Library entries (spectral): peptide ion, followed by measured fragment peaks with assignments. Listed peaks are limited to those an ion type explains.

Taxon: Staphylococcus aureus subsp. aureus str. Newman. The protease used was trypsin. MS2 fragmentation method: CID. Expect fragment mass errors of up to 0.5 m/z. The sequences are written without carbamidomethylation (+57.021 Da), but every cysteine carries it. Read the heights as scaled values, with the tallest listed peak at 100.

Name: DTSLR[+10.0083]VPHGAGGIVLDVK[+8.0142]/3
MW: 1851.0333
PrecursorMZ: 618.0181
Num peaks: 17
254.1 8 y2
487.2 10 b9^2
522.7 7 b10^2
565.3 3 b5-H2O
579.9 23 b12^2 or y17^3
583.3 5 b5
636.4 12 b13^2
682.4 8 b6
686.0 15 b14^2
742.3 8 b15^2
800.1 100 b16^2
808.5 7 y8
809.6 3 y8 M+1
818.4 10 y16^2
879.7 4 y9
936.6 12 y10
937.6 3 y10 M+1
Chance of being right: 99%

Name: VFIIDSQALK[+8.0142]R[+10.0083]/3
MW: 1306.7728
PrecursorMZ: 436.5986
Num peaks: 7
219.1 10 a2
247.1 12 b2
360.4 4 b3
474.7 18 y8^2
531.3 100 y9^2
588.5 5 b5
604.8 13 y10^2
Chance of being right: 99%

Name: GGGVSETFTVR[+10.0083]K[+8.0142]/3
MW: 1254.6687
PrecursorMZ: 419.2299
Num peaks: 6
243.1 13 a4
271.1 7 b4
400.3 12 y11^3
410.0 8 b9-H2O^2
493.3 100 y8^2
571.2 99 y10^2
Chance of being right: 99%

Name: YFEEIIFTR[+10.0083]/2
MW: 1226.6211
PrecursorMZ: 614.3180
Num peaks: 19
283.1 27 a2
286.2 6 y2
311.2 22 b2
433.3 42 y3
440.2 9 b3
546.4 58 y4
551.4 2 b4-H2O
569.2 27 b4
605.4 19 p-H2O^2
659.5 29 y5
664.3 5 b5-H2O
682.4 28 b5
767.5 3 a6
788.5 42 y6
795.5 22 b6
899.7 6 y7-H2O
917.6 100 y7
942.6 7 b7
1064.7 7 y8
Chance of being right: 99%